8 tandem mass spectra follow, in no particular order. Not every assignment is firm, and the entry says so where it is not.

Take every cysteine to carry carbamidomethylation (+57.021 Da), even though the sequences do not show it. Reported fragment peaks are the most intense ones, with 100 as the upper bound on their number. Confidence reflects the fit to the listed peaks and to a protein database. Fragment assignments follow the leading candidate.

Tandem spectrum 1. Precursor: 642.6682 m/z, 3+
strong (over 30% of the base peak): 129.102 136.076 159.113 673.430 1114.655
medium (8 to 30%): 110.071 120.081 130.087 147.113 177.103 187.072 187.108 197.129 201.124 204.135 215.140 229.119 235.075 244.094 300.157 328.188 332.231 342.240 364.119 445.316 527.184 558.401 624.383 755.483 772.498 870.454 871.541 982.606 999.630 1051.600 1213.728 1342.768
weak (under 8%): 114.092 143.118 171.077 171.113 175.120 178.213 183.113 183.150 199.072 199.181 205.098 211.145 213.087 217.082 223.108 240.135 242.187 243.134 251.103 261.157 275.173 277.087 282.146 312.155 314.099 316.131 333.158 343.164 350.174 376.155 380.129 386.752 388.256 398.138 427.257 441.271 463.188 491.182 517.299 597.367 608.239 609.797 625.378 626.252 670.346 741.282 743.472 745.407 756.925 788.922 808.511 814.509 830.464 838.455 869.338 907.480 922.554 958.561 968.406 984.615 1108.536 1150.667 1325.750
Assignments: 147.113 (y1 +K), 204.135 (y2 +G), 332.231 (y3 +K), 445.316 (y4 +L), 558.401 (y5 +L), 673.430 (y6 +D), 772.498 (y7 +V), 386.752 (y7++), 999.630 (y9 +QV), 1114.655 (y10 +D), 1213.728 (y11 +V), 1342.768 (y12 +E), 745.407 (y13++ +M(ox)), 788.922 (y14++ +S), 870.454 (y15++ +Y), 187.108 (b2 +SV), 350.174 (b3 +Y), 129.102 (y1-H2O), 130.087 (y1-NH3), 982.606 (y9-NH3), 1325.750 (y12-NH3), 756.925 (y14-CH4SO++), 838.455 (y15-CH4SO++), 159.113 (a2), 201.124 (int EV-CO), 223.108 (int YS-CO), 229.119 (int EV), 235.075 (int SM(ox)), 242.187 (int LK), 244.094 (int DQ), 251.103 (int YS), 277.087 (int M(ox)E), 328.188 (int VDL), 343.164 (int VDQ), 364.119 (int SM(ox)E), 376.155 (int M(ox)EV), 380.129 (int YSM(ox)-H2O), 398.138 (int YSM(ox)), 427.257 (int VVDL), 441.271 (int VDLL), 463.188 (int SM(ox)EV), 491.182 (int M(ox)EVD), 527.184 (int YSM(ox)E), 136.076 (immonium Y)
Top hit: SVYSM(ox)EVDQVVDLLKGK
Est. probability: 99%

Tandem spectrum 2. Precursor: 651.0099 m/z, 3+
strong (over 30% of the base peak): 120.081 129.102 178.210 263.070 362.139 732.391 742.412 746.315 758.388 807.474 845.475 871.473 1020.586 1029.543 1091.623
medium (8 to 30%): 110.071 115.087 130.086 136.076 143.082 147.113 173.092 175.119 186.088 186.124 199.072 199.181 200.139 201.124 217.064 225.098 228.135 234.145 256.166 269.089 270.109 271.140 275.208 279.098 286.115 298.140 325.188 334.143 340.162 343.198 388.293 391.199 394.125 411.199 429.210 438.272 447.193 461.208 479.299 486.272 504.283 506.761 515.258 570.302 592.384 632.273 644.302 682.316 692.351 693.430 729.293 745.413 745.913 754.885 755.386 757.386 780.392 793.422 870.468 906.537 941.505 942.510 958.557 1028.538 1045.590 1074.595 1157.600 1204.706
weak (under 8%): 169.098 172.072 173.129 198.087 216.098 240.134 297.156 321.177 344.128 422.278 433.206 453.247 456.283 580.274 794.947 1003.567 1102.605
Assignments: 147.113 (y1 +K), 275.208 (y2 +K), 422.278 (y3 +F), 479.299 (y4 +G), 592.384 (y5 +I), 693.430 (y6 +T), 807.474 (y7 +N), 906.537 (y8 +V), 1020.586 (y9 +N), 1091.623 (y10 +A), 1204.706 (y11 +I), 745.413 (y14++ +GNN), 794.947 (y15++ +V), 263.070 (b2 +M(ox)D), 362.139 (b3 +V), 461.208 (b4 +V), 632.273 (b6 +GN), 746.315 (b7 +N), 129.102 (y1-H2O), 130.086 (y1-NH3), 1003.567 (y9-NH3), 1074.595 (y10-NH3), 199.072 (b2-CH4SO), 298.140 (b3-CH4SO), 344.128 (b3-H2O), 682.316 (b7-CH4SO), 729.293 (b7-NH3), 334.143 (a3), 433.206 (a4), 256.166 (int VVG), 271.140 (int VGN), 286.115 (int GNN), 429.210 (int NVNT), 120.081 (immonium F), 745.913 (y14++ iso1)
Top hit: M(ox)DVVGNNIANVNTIGFKK as its M+1 isotope
Est. probability: 99%

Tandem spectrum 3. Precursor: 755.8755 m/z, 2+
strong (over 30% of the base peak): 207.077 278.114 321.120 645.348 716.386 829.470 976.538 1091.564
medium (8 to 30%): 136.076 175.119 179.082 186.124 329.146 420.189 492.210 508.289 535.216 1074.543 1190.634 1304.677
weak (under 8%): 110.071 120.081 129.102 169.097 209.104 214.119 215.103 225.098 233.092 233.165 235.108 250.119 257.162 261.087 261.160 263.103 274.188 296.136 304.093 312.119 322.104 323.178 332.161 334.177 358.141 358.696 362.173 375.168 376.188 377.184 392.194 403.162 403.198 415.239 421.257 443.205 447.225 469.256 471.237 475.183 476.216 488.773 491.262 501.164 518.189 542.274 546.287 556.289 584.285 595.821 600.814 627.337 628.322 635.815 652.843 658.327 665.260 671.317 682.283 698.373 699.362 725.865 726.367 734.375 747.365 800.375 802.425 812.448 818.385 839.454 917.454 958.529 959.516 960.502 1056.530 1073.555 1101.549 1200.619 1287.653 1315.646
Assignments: 175.119 (y1 +R), 274.188 (y2 +V), 421.257 (y3 +F), 508.289 (y4 +S), 645.348 (y5 +H), 716.386 (y6 +A), 358.696 (y6++), 829.470 (y7 +I), 415.239 (y7++), 976.538 (y8 +F), 488.773 (y8++), 1091.564 (y9 +D), 546.287 (y9++), 1190.634 (y10 +V), 595.821 (y10++), 257.162 (y2-NH3), 491.262 (y4-NH3), 627.337 (y5-H2O), 628.322 (y5-NH3), 698.373 (y6-H2O), 699.362 (y6-NH3), 812.448 (y7-NH3), 958.529 (y8-H2O), 959.516 (y8-NH3), 1073.555 (y9-H2O), 1074.543 (y9-NH3), 1287.653 (y11-H2O), 747.365 (precursor-NH3++), 209.104 (int AH), 215.103 (int N(deam)V), 225.098 (int HS), 233.165 (int FI-CO), 235.108 (int SF), 261.160 (int FI), 263.103 (int DF), 296.136 (int AHS), 334.177 (int SFV), 362.173 (int VDF), 376.188 (int DFI), 443.205 (int AHSF), 447.225 (int DFIA), 469.256 (int FIAH), 471.237 (int HSFV), 110.071 (immonium H), 120.081 (immonium F), 136.076 (immonium Y)
Top hit: (ac)-YN(deam)VDFIAHSFVR
Est. probability: 90%

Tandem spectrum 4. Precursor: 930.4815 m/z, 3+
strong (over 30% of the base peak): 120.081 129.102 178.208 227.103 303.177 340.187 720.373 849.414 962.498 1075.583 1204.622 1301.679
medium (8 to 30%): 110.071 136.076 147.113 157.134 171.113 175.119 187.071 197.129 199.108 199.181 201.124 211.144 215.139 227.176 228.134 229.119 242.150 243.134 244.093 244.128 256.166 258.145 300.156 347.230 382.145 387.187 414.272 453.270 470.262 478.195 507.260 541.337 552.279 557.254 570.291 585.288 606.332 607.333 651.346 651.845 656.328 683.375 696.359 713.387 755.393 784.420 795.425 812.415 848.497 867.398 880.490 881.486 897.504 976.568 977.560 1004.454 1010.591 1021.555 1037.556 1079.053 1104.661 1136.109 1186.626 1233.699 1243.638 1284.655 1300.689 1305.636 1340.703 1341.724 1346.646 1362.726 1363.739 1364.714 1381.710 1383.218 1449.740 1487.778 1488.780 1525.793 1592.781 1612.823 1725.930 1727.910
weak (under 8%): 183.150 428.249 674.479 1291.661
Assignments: 147.113 (y1 +K), 347.230 (y3 +SL), 507.260 (y4 +C), 606.332 (y5 +V), 720.373 (y6 +N), 849.414 (y7 +E), 962.498 (y8 +I), 1075.583 (y9 +L), 1204.622 (y10 +E), 1301.679 (y11 +P), 651.346 (y11++), 1592.781 (y14 +SGF), 428.249 (b4), 541.337 (b5 +I), 784.420 (b7 +EN), 897.504 (b8 +L), 1010.591 (b9 +I), 1340.703 (b13), 1487.778 (b14 +F), 129.102 (y1-H2O), 1186.626 (y10-H2O), 1284.655 (y11-NH3), 157.134 (a2), 300.156 (int IGE), 340.187 (int PEL), 387.187 (int IGES), 453.270 (int PELI), 470.262 (int IENL), 696.359 (int PELIEN), 120.081 (immonium F), 607.333 (y5 iso1), 651.845 (y11++ iso1), 1341.724 (b13 iso1), 1488.780 (b14 iso1)
Top hit: AIKDIENLIGESGFPELIENVCSLK as its M+1 isotope
Est. probability: 90%

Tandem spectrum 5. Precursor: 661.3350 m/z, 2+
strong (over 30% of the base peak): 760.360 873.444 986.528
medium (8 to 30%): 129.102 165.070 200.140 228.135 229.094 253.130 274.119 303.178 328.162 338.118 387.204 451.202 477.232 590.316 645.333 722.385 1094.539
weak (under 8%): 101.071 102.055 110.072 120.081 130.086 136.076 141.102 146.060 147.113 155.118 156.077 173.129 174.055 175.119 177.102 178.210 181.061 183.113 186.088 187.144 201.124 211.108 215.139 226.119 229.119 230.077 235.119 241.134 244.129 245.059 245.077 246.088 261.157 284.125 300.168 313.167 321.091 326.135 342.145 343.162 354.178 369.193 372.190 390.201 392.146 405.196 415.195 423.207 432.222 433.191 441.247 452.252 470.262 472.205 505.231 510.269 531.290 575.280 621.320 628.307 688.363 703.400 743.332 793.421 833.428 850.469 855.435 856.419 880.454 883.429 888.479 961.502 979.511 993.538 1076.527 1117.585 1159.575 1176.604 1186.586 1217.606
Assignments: 175.119 (y1 +R), 303.178 (y3 +GA), 432.222 (y4 +E), 531.290 (y5 +V), 645.333 (y6 +N), 760.360 (y7 +D), 873.444 (y8 +L), 986.528 (y9 +I), 415.195 (y4-NH3), 628.307 (y6-NH3), 743.332 (y7-NH3), 855.435 (y8-H2O), 856.419 (y8-NH3), 343.162 (int LDN), 102.055 (immonium E)
Top hit: MW(ox)ILDNVEGAR as its M+2 isotope
Est. probability: 60%
Competing matches: M(ox)WILDNVEGAR as its M+2 isotope, probability 30%
Localization is not certain.

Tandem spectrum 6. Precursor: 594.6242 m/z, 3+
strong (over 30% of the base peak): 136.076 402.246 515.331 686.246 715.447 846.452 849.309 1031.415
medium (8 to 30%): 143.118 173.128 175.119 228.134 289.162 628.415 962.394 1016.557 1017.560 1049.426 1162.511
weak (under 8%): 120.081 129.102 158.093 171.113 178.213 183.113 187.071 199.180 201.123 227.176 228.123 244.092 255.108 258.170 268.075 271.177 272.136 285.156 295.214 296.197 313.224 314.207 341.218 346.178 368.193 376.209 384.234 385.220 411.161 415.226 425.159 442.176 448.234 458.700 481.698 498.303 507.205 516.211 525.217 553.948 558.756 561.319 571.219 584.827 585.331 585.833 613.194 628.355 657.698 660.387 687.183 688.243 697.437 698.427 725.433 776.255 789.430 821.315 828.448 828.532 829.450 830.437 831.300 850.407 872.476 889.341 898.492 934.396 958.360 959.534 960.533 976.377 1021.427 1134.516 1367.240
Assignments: none
Top hit: none found

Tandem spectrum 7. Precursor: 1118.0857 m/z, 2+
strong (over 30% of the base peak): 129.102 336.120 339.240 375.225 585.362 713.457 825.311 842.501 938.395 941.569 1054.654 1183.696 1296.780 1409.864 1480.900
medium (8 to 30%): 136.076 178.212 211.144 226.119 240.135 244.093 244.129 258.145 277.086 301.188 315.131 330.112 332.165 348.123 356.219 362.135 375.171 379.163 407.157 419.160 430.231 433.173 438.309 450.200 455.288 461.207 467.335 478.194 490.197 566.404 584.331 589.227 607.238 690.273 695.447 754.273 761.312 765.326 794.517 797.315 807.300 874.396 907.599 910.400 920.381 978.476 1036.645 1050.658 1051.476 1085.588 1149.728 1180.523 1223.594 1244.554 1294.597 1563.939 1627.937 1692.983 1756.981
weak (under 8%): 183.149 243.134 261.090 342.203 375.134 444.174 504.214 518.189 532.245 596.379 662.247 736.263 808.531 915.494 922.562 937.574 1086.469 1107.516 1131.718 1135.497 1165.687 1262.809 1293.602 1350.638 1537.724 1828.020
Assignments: 375.225 (y3 +KVE), 585.362 (y5 +PL), 713.457 (y6 +K), 842.501 (y7 +E), 941.569 (y8 +V), 1054.654 (y9 +L), 1183.696 (y10 +E), 1296.780 (y11 +L), 1409.864 (y12 +I), 1480.900 (y13 +A), 1627.937 (y14 +M(ox)), 1756.981 (y15 +E), 1828.020 (y16 +A), 336.120 (b3 +YGD), 407.157 (b4 +A), 478.194 (b5 +A), 607.238 (b6 +E), 754.273 (b7 +M(ox)), 825.311 (b8 +A), 938.395 (b9 +I), 1051.476 (b10 +L), 1180.523 (b11 +E), 1293.602 (b12 +L), 695.447 (y6-H2O), 1036.645 (y9-H2O), 1165.687 (y10-H2O), 1563.939 (y14-CH4SO), 1692.983 (y15-CH4SO), 589.227 (b6-H2O), 690.273 (b7-CH4SO), 736.263 (b7-H2O), 761.312 (b8-CH4SO), 807.300 (b8-H2O), 874.396 (b9-CH4SO), 920.381 (b9-H2O), 379.163 (a4), 450.200 (a5), 797.315 (a8), 910.400 (a9), 1085.588 (precursor-CH4SO++), 183.149 (int PL-CO), 211.144 (int PL), 240.135 (int EK-H2O), 243.134 (int LE), 244.093 (int GDA), 258.145 (int EK), 277.086 (int EM(ox)), 315.131 (int GDAA), 330.112 (int AEM(ox)-H2O), 332.165 (int M(ox)AI), 339.240 (int KPL), 342.203 (int ELV), 348.123 (int AEM(ox)), 356.219 (int ILE), 419.160 (int AAEM(ox)), 438.309 (int PLKV), 455.288 (int LELV), 461.207 (int EM(ox)AI), 467.335 (int KPLK), 136.076 (immonium Y), 1294.597 (b12 iso1)
Top hit: YGDAAEM(ox)AILELVEKPLKVE as its M+1 isotope
Est. probability: 99%

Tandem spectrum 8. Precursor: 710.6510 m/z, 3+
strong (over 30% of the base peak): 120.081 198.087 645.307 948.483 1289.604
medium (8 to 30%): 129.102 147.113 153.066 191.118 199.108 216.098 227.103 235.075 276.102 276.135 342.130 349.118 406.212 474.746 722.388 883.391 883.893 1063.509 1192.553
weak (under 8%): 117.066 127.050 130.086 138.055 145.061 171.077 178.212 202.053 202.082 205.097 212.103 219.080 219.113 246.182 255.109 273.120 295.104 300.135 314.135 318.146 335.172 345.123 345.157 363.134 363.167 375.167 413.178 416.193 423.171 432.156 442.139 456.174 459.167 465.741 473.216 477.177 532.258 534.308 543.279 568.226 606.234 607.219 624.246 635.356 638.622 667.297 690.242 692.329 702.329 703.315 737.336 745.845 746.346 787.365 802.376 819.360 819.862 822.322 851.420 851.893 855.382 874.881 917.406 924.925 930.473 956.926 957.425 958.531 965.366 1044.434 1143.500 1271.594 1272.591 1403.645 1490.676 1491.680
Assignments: 147.113 (y1 +K), 246.182 (y2 +V), 406.212 (y3 +C), 534.308 (y4 +K), 635.356 (y5 +T), 722.388 (y6 +S), 948.483 (y8 +PE), 474.746 (y8++), 1063.509 (y9 +D), 532.258 (y9++), 1192.553 (y10 +E), 1289.604 (y11 +P), 645.307 (y11++), 1403.645 (y12 +N), 702.329 (y12++), 1490.676 (y13 +S), 745.845 (y13++), 819.360 (y14++ +M(ox)), 883.391 (y16++ +GA), 956.926 (y17++ +F), 145.061 (b2 +GS), 216.098 (b3 +A), 363.167 (b4 +F), 129.102 (y1-H2O), 130.086 (y1-NH3), 930.473 (y8-H2O), 465.741 (y8-H2O++), 1271.594 (y11-H2O), 737.336 (y13-NH3++), 787.365 (y14-CH4SO++), 874.881 (y16-NH3++), 924.925 (y17-CH4SO++), 127.050 (b2-H2O), 198.087 (b3-H2O), 345.157 (b4-H2O), 473.216 (b6-H2O), 117.066 (a2), 335.172 (a4), 191.118 (int AF-CO), 199.108 (int PE-CO), 202.082 (int SN), 205.097 (int FG), 212.103 (int NP), 219.080 (int AM(ox)), 219.113 (int AF), 227.103 (int PE), 235.075 (int M(ox)S), 276.102 (int GAM(ox)), 276.135 (int AFG), 314.135 (int PES), 342.130 (int PED), 349.118 (int M(ox)SN), 363.134 (int GAM(ox)S), 423.171 (int FGAM(ox)), 456.174 (int NPED), 543.279 (int PESTK), 568.226 (int PEDPE), 703.315 (int PESTKC), 120.081 (immonium F), 746.346 (y13++ iso1), 819.862 (y14++ iso1), 883.893 (y16++ iso1), 957.425 (y17++ iso1), 1272.591 (y11-H2O iso1), 1491.680 (y13 iso1)
Top hit: GSAFGAM(ox)SNPEDPESTKCVK as its M+2 isotope
Est. probability: 99%

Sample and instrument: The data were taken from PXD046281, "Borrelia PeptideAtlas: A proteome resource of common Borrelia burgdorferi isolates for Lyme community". Sample organism: Borreliella burgdorferi. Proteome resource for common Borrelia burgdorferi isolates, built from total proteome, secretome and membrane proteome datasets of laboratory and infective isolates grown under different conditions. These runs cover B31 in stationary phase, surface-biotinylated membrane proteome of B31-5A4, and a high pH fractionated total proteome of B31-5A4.